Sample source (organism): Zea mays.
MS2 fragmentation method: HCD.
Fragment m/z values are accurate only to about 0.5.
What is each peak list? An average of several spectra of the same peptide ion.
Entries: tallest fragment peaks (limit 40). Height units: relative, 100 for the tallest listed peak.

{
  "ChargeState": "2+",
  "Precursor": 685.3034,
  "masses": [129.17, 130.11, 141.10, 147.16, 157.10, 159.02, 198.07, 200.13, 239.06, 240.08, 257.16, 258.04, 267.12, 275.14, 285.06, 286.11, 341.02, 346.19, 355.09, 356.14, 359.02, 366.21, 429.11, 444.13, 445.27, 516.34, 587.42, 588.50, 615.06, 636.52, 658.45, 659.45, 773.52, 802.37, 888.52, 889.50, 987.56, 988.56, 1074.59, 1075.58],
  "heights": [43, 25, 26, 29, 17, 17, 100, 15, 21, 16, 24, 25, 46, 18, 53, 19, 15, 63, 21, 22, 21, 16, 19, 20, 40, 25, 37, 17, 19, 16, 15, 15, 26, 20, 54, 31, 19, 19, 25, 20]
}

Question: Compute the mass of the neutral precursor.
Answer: Neutral mass = 2 × (m/z − 1.00728) = 1368.592 Da.

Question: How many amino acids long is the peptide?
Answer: The peptide is 14 residues long.

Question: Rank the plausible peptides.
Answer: S[Phospho]AGSVDDAAAVAQK
Probability correct: 85%
Also possible: SAGS[Phospho]VDDAAAVAQK (prob. 10%)
Positional isomers that this scan does not fully resolve.

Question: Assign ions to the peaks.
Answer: 198.07 b3-98; 346.19 y3; 888.52 y9; 285.06 b4-98; 129.17 y1-18; 445.27 y4; 587.42 y6; 889.50 y9 M+1; 147.16 y1; 141.10 b2-98; 773.52 y8; 1074.59 y11; 516.34 y5; 257.16 y2-18; 355.09 a4; 239.06 b2; 1075.58 y11 M+1; 987.56 y10; 275.14 y2; 588.50 y6 M+1; 636.52 p-98^2; 658.45 y7

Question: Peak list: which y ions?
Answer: y1, y2, y3, y4, y5, y6, y7, y8, y9, y10 and y11.

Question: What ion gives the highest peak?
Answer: Peak at m/z 198.07, assigned b3-98: the first 3 residues (SAG), charge 1+ after loss of phosphoric acid.

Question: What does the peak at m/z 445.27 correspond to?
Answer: mz=445.27; ion=y4; description=the last 4 residues (VAQK), charge 1+

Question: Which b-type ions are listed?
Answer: b2.